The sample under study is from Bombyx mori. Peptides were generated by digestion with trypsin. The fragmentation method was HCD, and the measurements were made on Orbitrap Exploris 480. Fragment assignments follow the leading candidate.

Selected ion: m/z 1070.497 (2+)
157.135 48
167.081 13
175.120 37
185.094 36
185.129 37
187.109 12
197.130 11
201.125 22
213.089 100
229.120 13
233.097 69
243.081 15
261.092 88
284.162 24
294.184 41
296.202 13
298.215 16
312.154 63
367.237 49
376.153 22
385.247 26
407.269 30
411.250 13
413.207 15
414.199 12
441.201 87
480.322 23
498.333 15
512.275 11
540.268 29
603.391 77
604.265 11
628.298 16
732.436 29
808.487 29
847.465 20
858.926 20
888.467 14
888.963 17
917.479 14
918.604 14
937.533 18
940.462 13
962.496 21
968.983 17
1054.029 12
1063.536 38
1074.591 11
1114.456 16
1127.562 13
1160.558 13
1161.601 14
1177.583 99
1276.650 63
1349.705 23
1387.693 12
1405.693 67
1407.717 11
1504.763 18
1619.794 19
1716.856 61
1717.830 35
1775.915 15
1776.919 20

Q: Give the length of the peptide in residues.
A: 18 residues.

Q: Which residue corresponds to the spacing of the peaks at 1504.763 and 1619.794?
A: Subtraction gives 115.031, which matches the residue mass of aspartate (D) (115.027).

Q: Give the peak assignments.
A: 213.09 is internal-PD, 1177.58 is y10, 261.09 is b2, 441.20 is internal-PDVE, 603.39 is y5, 233.10 is a2, 1405.69 is y12, 1276.65 is y11, 1716.86 is y15, 294.18 is y2, 1063.54 is y9, 185.09 is internal-PD-CO, 407.27 is y3, 732.44 is y6, 540.27 is internal-PDVEV, 376.15 is internal-YPD, 201.13 is internal-VE-CO, 962.50 is y8, 847.47 is y7, 858.93 is y15++, 1619.79 is y14, 1504.76 is y13, 243.08 is b2-H2O, 940.46 is y16++, 1160.56 is y10-NH3, 229.12 is internal-VE, 1387.69 is y12-H2O, 197.13 is internal-PV

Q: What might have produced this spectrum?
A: EMYPDVEVNTDDEPVLFK
How sure: 99%

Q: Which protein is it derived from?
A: Ubiquitin carboxyl-terminal hydrolase (A0A8R2R0M3), residues 27 to 44 (other genes whose proteins hold it: 1).

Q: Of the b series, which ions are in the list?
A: b2.

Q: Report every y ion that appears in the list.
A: y2, y3, y5, y6, y7, y8, y9, y10, y11, y12, y13, y14, y15 and y16.

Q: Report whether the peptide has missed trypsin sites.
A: Zero missed sites.